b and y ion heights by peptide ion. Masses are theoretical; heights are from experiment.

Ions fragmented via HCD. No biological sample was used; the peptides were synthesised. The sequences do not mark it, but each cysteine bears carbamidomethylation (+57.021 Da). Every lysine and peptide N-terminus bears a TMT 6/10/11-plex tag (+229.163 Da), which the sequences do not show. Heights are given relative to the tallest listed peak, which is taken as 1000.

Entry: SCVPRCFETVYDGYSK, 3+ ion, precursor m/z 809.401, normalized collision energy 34
- 317.202 | 80 b_1
- 376.276 | 280 y_1
- 415.231 | 140 b_5++
- 463.308 | 320 y_2
- 477.233 | 110 b_2
- 481.245 | 40 y_6++
- 495.247 | 50 b_6++
- 568.781 | 20 b_7++
- 576.301 | 370 b_3
- 626.371 | 100 y_3
- 633.302 | 310 b_8++
- 683.393 | 1000 y_4
- 683.826 | 250 b_9++
- 719.359 | 170 y_10++
- 733.360 | 230 b_10++
- 798.419 | 330 y_5
- 814.892 | 140 b_11++
- 872.405 | 840 b_12++
- 900.916 | 120 b_13++
- 925.951 | 100 y_13++
- 961.483 | 280 y_6
- 975.485 | 20 y_14++
- 982.448 | 40 b_14++
- 1025.964 | 40 b_15++
- 1055.500 | 60 y_15++
- 1060.551 | 70 y_7
- 1136.554 | 340 b_7
- 1161.599 | 70 y_8
- 1265.597 | 20 b_8
- 1366.645 | 20 b_9
- 1437.710 | 30 y_10

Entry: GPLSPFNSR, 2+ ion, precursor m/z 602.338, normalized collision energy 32
- 175.119 | 650 y_1
- 262.151 | 90 y_2
- 287.192 | 530 b_1
- 376.194 | 40 y_3
- 384.244 | 30 b_2
- 459.246 | 40 y_8++
- 497.328 | 280 b_3
- 584.361 | 1000 b_4
- 620.315 | 270 y_5
- 707.347 | 180 y_6
- 820.431 | 30 y_7
- 828.482 | 260 b_6
- 917.484 | 400 y_8
- 942.525 | 200 b_7
- 1029.557 | 200 b_8

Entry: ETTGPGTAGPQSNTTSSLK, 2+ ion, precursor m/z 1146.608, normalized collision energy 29
- 359.213 | 320 b_1
- 376.276 | 700 y_1
- 460.260 | 270 b_2
- 489.360 | 200 y_2
- 561.308 | 410 b_3
- 576.392 | 260 y_3
- 618.330 | 470 b_4
- 646.356 | 20 y_10++
- 663.424 | 290 y_4
- 674.867 | 30 y_11++
- 715.382 | 50 b_5
- 764.472 | 210 y_5
- 772.404 | 170 b_6
- 837.947 | 270 y_15++
- 865.519 | 210 y_6
- 866.457 | 200 y_16++
- 873.452 | 490 b_7
- 916.981 | 80 y_17++
- 944.489 | 750 b_8
- 967.505 | 120 y_18++
- 979.562 | 200 y_7
- 1001.510 | 450 b_9
- 1066.594 | 290 y_8
- 1226.621 | 210 b_11
- 1291.706 | 450 y_10
- 1313.653 | 90 b_12
- 1348.727 | 1000 y_11
- 1419.764 | 380 y_12
- 1427.696 | 130 b_13
- 1520.812 | 130 y_13
- 1528.744 | 110 b_14
- 1577.833 | 70 y_14
- 1629.792 | 110 b_15
- 1674.886 | 280 y_15
- 1716.824 | 70 b_16
- 1731.907 | 280 y_16
- 1803.856 | 50 b_17
- 1832.955 | 90 y_17
- 1916.940 | 130 b_18

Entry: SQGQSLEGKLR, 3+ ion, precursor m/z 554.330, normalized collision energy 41
- 175.119 | 1000 y_1
- 288.203 | 90 y_2
- 317.202 | 340 b_1
- 323.234 | 20 y_3++
- 351.745 | 760 y_4++
- 416.266 | 80 y_5++
- 445.261 | 390 b_2
- 472.808 | 100 y_6++
- 502.282 | 450 b_3
- 516.324 | 140 y_7++
- 580.353 | 60 y_8++
- 608.864 | 250 y_9++
- 630.341 | 600 b_4
- 645.461 | 20 y_3
- 672.893 | 300 y_10++
- 687.393 | 370 b_9++
- 702.482 | 280 y_4
- 717.373 | 740 b_5
- 743.935 | 490 b_10++
- 830.457 | 190 b_6
- 831.525 | 220 y_5
- 944.609 | 130 y_6
- 959.500 | 270 b_7
- 1016.521 | 80 b_8
- 1031.641 | 270 y_7
- 1159.700 | 50 y_8
- 1216.721 | 210 y_9